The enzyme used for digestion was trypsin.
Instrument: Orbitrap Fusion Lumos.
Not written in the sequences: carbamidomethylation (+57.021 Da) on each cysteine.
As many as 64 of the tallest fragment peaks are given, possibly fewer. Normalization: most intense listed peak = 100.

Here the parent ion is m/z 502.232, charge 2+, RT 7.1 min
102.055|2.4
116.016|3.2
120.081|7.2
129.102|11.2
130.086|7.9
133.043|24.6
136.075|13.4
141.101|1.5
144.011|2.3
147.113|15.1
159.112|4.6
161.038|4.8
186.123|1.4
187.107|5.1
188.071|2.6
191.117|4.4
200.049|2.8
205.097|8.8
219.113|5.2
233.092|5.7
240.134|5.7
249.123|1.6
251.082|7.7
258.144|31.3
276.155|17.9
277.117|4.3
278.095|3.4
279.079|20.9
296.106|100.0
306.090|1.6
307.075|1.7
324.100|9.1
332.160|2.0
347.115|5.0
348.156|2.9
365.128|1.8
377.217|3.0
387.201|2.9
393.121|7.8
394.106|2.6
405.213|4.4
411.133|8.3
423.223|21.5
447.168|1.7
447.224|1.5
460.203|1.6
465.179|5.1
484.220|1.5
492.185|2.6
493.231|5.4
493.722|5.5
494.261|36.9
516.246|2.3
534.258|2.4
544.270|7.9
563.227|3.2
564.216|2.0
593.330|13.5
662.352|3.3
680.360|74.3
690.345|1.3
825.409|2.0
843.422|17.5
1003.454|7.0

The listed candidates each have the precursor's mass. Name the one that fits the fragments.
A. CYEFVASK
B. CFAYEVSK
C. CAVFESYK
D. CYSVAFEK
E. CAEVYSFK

Answer: D
Matched b and y ion counts: 4 for A, 2 for B, 2 for C, 9 for D and 3 for E.

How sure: almost certain
Fragment ions:
102.055	immonium E
120.081	immonium F
129.102	y1-H2O
130.086	y1-NH3
133.043	a1
136.075	immonium Y
147.113	y1
159.112	int(SV-CO)
187.107	int(SV)
191.117	int(AF-CO)
219.113	int(AF)
249.123	int(FE-CO)
258.144	y2-H2O
276.155	y2
277.117	int(FE)
296.106	a2
306.090	b2-H2O
324.100	b2
348.156	int(AFE)
393.121	b3-H2O
405.213	y3-H2O
411.133	b3
423.223	y3
447.224	int(VAFE)
492.185	b4-H2O
493.722	p-NH3++
494.261	y4
563.227	b5-H2O
593.330	y5
662.352	y6-H2O
680.360	y6
825.409	y7-H2O
843.422	y7
1003.454	p